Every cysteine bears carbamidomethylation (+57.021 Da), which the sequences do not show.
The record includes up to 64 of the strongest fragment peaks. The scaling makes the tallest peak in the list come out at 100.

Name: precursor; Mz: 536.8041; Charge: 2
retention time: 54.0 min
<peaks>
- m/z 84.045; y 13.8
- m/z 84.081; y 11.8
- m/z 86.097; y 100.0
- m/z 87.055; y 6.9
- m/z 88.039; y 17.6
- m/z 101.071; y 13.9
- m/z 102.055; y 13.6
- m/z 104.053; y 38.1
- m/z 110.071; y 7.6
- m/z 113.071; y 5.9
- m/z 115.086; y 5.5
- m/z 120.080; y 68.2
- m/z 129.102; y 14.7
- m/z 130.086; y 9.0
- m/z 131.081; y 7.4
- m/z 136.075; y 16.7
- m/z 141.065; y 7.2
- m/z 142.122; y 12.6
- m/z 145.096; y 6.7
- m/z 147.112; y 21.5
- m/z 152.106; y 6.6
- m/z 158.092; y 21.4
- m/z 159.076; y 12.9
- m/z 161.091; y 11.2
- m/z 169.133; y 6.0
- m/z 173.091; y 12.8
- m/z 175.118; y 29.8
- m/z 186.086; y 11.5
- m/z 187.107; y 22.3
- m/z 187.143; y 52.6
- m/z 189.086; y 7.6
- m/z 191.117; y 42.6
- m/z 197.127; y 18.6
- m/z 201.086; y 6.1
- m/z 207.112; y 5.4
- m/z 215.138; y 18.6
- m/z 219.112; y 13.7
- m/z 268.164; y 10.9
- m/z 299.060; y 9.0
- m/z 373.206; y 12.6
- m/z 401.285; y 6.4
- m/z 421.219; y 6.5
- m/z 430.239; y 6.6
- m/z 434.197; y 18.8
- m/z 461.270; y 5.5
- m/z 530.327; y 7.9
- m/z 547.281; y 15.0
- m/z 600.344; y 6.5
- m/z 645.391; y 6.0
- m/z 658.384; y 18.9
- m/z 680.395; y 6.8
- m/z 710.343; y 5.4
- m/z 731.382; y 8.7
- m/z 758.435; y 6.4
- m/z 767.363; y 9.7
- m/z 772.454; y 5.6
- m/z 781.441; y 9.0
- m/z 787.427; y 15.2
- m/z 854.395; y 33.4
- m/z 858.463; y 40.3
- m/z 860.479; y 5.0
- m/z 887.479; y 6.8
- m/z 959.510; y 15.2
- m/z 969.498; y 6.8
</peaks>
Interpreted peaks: 84.045 is immonium E-H2O, 86.097 is immonium L/I, 101.071 is immonium Q, 102.055 is immonium E, 158.092 is y1-NH3, 175.118 is y1, 187.143 is a2, 197.127 is b2-H2O, 215.138 is b2, 268.164 is b3-H2O, 401.285 is y3, 421.219 is y7-NH3++, 530.327 is y4, 658.384 is y5, 787.427 is y6, 858.463 is y7, 959.510 is y8
Candidate: LTAEQELIR (99%)
Formula: C46H81N13O16
Matched intensity: 40%
Cleavages seen: 7 of 8
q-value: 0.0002
Protein: Plectin b (LOC115567390, A0A671WSJ2)
Location: 1763-1771
Precursor neutral mass: 1071.594 Da
Order not fixed by the main ion series: none

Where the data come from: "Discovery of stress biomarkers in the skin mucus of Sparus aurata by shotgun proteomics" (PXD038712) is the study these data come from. Sample: Sparus aurata. Conditions of this sample: material: skin mucus; treatment: hypoxia. Digestion enzyme: trypsin. Spectra from Q Exactive.